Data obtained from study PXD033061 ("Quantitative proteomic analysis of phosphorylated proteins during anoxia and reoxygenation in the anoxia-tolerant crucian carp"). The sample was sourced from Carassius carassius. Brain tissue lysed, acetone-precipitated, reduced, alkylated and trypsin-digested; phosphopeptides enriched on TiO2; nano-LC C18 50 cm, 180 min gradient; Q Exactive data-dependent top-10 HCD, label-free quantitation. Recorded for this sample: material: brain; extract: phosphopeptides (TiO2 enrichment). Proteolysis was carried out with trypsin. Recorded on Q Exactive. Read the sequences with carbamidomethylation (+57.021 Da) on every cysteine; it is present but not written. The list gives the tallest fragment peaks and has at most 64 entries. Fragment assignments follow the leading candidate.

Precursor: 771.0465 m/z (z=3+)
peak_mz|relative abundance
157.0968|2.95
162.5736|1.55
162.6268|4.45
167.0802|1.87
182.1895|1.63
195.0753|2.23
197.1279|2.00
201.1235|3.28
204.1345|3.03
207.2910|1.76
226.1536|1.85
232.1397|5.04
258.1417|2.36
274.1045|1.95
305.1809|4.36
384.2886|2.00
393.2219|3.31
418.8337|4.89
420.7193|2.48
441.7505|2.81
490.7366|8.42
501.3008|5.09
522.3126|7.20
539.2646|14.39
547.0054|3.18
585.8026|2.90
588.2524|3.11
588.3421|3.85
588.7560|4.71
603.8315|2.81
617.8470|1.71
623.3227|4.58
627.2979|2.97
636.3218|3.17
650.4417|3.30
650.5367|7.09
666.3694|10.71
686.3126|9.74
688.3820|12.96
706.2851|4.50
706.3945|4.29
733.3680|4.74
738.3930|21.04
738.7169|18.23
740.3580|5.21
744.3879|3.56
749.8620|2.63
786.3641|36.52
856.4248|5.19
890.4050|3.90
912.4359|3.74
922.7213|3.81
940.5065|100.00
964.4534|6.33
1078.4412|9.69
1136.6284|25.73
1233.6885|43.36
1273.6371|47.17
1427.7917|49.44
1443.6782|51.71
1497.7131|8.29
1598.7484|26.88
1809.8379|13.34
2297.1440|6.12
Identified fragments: y2 (204.1345) | y3 (305.1809) | y5 (501.3008) | y7 (744.3879) | y9 (940.5065) | y11 (1136.6284) | y12 (1233.6885) | y14 (1427.7917) | b9 (1078.4412) | b10++ (588.2524) | b12++ (686.3126) | b5-H3PO4 (522.3126) | b7-H3PO4 (786.3641) | b9-H3PO4++ (490.7366) | b10-H3PO4++ (539.2646) | b12-H3PO4 (1273.6371) | p-H3PO4+++ (738.3930) | internal PV (197.1279) | internal VT (201.1235) | internal VTG (258.1417)
Candidate sequences:
1) KGPRT(+79.97)PS(+79.97)PPPPVPVENPVTGK - 90%
Modifications: phosphorylation on T5 and phosphorylation on S7; Calculated monoisotopic mass: 2310.1174 Da; Precursor mass error: +0.1 ppm; Matched intensity: 59%; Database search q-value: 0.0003; Precursor neutral mass: 2310.118 Da; Residues whose order the peaks leave open: K1-S7, P11-V12, P13-V14, E15-N16, P17-V18, G20-K21